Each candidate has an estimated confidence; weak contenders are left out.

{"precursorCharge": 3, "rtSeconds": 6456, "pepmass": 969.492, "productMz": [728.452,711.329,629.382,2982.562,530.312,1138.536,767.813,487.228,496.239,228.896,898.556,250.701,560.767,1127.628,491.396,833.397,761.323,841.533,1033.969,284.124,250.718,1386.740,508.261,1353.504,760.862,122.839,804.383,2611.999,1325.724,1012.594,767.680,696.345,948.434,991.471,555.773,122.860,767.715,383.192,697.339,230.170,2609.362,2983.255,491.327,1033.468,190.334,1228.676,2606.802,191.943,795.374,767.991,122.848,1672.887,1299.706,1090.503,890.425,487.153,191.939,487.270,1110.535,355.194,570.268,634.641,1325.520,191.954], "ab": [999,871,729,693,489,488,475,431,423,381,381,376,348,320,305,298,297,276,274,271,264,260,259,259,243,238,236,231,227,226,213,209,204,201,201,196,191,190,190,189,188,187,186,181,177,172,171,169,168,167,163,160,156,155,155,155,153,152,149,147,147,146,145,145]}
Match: (+229.16)-YDSTHGTFPGEVSATDNGIVVD(-18.01)GK(+229.16)
Probability correct: 90%
Alternatives: none close
Modified residues: a TMT 6/10/11-plex tag on the N-terminus, dehydration on D22 and a TMT 6/10/11-plex tag on K24; Elemental formula: C122[13C]8H198N30[15N]2O43; Theoretical neutral mass: 2905.4500 Da; Explained intensity: 55%; Precursor neutral mass: 2905.454 Da
Peak annotations:
230.170,whole tag
284.124,internal-PGE
383.192,internal-PGEV
487.228,b7-H2O++
496.239,b7++
508.261,b2
530.312,y3
560.767,b8-H2O++
629.382,y4
696.345,b4
711.329,b11++
728.452,y5
760.862,b12++
795.374,b13-H2O++
804.383,b13++
833.397,b5
841.533,y6
890.425,b6
898.556,y7
991.471,b7
1012.594,y8
1033.468,b18++
1033.969,b18++ isotope
1110.535,a8
1127.628,y9
1138.536,b8
1228.676,y10
1299.706,y11
1386.740,y12

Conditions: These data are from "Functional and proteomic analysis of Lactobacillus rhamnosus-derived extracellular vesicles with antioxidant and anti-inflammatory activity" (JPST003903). This one is from Lacticaseibacillus rhamnosus. Conditions of this sample: strain: BS-Pro-8 (KCTC 15876BP); material: bacterial vesicles (extracellular vesicles and cell-derived vesicles, pooled); method: TMT 6-plex, nano-LC C18, Orbitrap Exploris 480; tmt channels: extracellular vesicles and cell-derived vesicles. Digestion: trypsin. The experiment used HCD for fragmentation.